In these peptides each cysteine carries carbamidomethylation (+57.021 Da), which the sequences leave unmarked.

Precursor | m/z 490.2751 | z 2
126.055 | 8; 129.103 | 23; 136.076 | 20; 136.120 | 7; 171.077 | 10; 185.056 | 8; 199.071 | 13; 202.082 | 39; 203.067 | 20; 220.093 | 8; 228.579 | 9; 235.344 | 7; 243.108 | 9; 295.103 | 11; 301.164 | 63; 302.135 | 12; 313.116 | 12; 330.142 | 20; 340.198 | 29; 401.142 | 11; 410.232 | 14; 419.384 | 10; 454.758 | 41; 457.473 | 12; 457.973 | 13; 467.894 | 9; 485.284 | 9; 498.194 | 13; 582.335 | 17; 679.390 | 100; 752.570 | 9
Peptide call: SGRPPPARAA - 0.90
Modifications: none | Formula: C41H70N16O12 | Bond coverage: 4 of 9 | Protein match: PHD finger protein 12 (LOC113503121, A0A7E5WKU5) | Location: 702-711 | Precursor neutral mass: 978.536 Da | Termini: one end was not made by the enzyme | Residues the ladder does not order: S1-R3, P6-R8
Labelled peaks:
mz,ion
301.164,b3
340.198,y7^2
410.232,b8^2
485.284,y5
582.335,y6
679.390,y7

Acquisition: Species sampled: Trichoplusia ni. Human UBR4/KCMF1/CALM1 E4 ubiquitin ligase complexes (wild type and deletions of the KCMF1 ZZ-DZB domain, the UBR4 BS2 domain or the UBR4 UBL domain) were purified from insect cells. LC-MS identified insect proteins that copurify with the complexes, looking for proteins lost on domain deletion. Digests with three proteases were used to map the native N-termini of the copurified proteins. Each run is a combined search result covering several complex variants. Experimental condition: strain: High Five cells; material: purified recombinant human UBR4/KCMF1/CALM1 complex with copurified insect proteins; extract: HisTrap affinity and size-exclusion purification. Protease used: Asp-N. Instrument used: Orbitrap Exploris 480. Fragmentation used: HCD.